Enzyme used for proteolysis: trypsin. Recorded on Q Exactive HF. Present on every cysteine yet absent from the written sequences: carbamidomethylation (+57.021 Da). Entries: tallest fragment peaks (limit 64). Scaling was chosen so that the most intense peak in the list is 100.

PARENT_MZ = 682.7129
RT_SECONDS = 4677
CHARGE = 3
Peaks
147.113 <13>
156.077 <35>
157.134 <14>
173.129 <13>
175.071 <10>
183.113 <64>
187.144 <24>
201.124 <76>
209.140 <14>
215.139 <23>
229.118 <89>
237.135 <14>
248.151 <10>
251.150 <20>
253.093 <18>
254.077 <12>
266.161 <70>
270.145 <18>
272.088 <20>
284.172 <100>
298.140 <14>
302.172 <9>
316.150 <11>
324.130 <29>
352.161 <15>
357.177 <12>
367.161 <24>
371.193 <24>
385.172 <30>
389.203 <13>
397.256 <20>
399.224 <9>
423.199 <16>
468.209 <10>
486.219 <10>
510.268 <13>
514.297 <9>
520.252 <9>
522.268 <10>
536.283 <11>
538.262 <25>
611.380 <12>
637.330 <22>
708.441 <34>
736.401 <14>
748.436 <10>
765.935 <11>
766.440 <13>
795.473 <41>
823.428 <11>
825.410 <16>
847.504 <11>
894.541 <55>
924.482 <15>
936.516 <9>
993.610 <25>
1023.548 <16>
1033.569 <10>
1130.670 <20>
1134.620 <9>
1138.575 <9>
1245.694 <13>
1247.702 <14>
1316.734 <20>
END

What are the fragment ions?
147.113 = y1 +K, 284.172 = y2 +H, 397.256 = y3 +I, 708.441 = y6 +PTL, 795.473 = y7 +S, 894.541 = y8 +V, 993.610 = y9 +V, 1130.670 = y10 +H, 1245.694 = y11 +D, 1316.734 = y12 +A, 765.935 = y14++ +TI, 229.118 = b2 +LD, 316.150 = b3 +S, 266.161 = y2-H2O, 298.140 = b3-H2O, 385.172 = b4-H2O, 201.124 = a2, 175.071 = internal SS, 187.144 = internal IT-CO, 209.140 = internal HV-CO, 215.139 = internal IT, 237.135 = internal HV, 251.150 = internal IH, 253.093 = internal DH, 302.172 = internal SIT, 324.130 = internal ADH, 352.161 = internal DHV, 389.203 = internal SSIT, 399.224 = internal SPTL, 423.199 = internal ADHV, 766.440 = y14++ iso1

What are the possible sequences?
- LDSSITIADHVVSPTLIHK: 99%

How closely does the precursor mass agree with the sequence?
Error in ppm: +0.6 (calculated m/z 682.7125).

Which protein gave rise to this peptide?
Pyrimidine-nucleoside phosphorylase (pdp, Q99SC3), residues 411 to 429.